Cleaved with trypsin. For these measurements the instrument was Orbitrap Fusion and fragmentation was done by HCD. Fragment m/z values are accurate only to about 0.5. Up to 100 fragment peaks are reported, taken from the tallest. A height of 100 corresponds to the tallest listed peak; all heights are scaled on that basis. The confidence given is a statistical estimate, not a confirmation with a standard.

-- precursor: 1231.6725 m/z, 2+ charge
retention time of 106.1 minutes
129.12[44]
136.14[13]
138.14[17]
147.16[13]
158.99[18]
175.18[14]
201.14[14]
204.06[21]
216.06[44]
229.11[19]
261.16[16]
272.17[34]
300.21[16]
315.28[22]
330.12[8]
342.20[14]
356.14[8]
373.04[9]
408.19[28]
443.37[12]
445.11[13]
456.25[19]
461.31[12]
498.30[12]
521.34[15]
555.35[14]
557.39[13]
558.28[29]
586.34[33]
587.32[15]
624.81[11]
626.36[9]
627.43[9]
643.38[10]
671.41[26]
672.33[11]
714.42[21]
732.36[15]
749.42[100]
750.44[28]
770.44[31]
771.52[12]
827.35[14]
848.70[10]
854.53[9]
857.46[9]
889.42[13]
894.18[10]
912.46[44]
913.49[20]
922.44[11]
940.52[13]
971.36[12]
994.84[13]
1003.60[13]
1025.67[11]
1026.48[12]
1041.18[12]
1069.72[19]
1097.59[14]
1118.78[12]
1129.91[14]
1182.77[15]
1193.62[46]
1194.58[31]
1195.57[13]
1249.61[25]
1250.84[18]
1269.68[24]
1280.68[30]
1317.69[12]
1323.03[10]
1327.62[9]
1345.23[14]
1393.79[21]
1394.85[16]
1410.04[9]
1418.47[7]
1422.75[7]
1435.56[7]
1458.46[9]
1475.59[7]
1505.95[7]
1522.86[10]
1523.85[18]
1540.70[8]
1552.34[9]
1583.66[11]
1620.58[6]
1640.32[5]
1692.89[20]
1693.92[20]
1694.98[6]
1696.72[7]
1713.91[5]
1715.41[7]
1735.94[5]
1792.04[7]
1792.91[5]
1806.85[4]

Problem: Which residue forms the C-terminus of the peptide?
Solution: Lysine, i.e. K.

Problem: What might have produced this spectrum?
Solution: TNVKDLVGLELSPALYPMLFNK
Certainty: 99%

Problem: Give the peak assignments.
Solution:
147.16  y1 +K
261.16  y2 +N
408.19  y3 +F
521.34  y4 +L
749.42  y6 +PM
912.46  y7 +Y
1025.67  y8 +L
1193.62  y10 +PA
1280.68  y11 +S
1393.79  y12 +L
1522.86  y13 +E
1692.89  y15 +GL
1792.04  y16 +V
216.06  b2 +TN
315.28  b3 +V
443.37  b4 +K
558.28  b5 +D
671.41  b6 +L
770.44  b7 +V
827.35  b8 +G
940.52  b9 +L
1069.72  b10 +E
1182.77  b11 +L
1269.68  b12 +S
1713.91  b16
857.46  b16++
129.12  y1-H2O
732.36  y6-NH3
922.44  b9-H2O
643.38  a6
136.14  Imm-Y
672.33  b6 isotope
750.44  y6 isotope
771.52  b7 isotope
913.49  y7 isotope
1194.58  y10 isotope
1394.85  y12 isotope
1693.92  y15 isotope

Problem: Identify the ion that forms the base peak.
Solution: m/z 749.42: y6, the last 6 residues (PMLFNK), charge 1+.

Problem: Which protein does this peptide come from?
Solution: Neurofibromin (NF1, P21359), residues 915 to 936.

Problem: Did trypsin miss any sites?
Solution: Yes, 1: after K4.